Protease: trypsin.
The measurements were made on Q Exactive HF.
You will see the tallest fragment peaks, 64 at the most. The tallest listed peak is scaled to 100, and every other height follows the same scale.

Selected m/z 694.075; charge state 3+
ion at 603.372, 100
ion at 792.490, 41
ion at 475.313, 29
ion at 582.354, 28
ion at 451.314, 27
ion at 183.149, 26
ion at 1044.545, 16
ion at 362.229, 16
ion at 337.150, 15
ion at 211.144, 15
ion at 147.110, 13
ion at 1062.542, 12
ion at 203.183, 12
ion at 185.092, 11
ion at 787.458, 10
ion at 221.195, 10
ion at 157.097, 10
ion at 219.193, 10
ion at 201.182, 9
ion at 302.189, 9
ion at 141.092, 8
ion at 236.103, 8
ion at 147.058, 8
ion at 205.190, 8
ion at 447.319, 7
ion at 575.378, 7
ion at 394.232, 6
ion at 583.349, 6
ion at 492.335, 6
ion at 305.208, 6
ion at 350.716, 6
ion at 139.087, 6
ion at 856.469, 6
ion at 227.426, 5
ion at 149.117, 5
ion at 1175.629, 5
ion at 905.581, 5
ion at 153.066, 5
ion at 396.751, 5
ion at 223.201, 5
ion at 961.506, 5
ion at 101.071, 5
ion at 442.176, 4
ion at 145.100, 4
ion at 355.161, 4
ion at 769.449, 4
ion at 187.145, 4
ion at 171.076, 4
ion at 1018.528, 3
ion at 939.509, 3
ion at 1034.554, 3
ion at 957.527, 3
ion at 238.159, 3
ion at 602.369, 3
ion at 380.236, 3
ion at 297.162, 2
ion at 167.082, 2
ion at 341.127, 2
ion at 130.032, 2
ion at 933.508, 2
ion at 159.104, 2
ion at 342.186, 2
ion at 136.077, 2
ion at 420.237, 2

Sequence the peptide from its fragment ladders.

The precursor appears at m/z 694.075 with charge 3+; its neutral mass is 2079.203 Da.

In the y series, reading runs from the C-terminus and begins at water plus a proton (19.018):
y1 451.314: +432.296 = K(+304.21)
y2 582.354: +131.040 = M
y4 792.490: +210.136 = a gap that may be L/I + P (this step gives no order)
y5 905.581: +113.091 = L/I
Step from the final y ion to the whole peptide (MH+): 1174.63 = a gap that this step does not resolve

The b-ion series, read from the N-terminus, with a start of 1.007 (one proton):
b1 362.229: +361.222 = G with the terminal +304.21
b2 475.313: +113.084 = L/I
b3 603.372: +128.059 = Q
b5 787.458: +184.086 = a gap that may be P + S (this step gives no order)
b? 961.506: +174.048 = a mass that would fit S + S
b? 1062.542: +101.036 = T
b? 1175.629: +113.087 = L/I

Combined: (itraq8)-GLQ[184.086 Da][174.048 Da]TLL[210.136 Da]MK(itraq8). These steps give only the mass of each gap. Read L as L or I.

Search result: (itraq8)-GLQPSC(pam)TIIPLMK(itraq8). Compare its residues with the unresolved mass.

Gap 184.086 -> PS (184.085)
Gap 174.048 -> C(pam) (174.046)
Gap 210.136 -> PL (210.137)
Peptide mass: 2079.205 Da (calculated).

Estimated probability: 0.90
Ion assignments: 603.372 b3 | 792.490 y4 | 475.313 b2 | 582.354 y2 | 451.314 y1 | 183.149 int IP-CO | 1044.545 b7-H2O | 362.229 b1 | 211.144 int IP | 1062.542 b7 | 185.092 int PS | 787.458 b5 | 157.097 int PS-CO | 447.319 a2 | 575.378 a3 | 305.208 cleaved tag | 1175.629 b8 | 905.581 y5 | 396.751 y4^2+ | 961.506 b6 | 101.071 imm Q | 769.449 b5-H2O | 1034.554 a7 | 167.082 int PS-H2O | 933.508 a6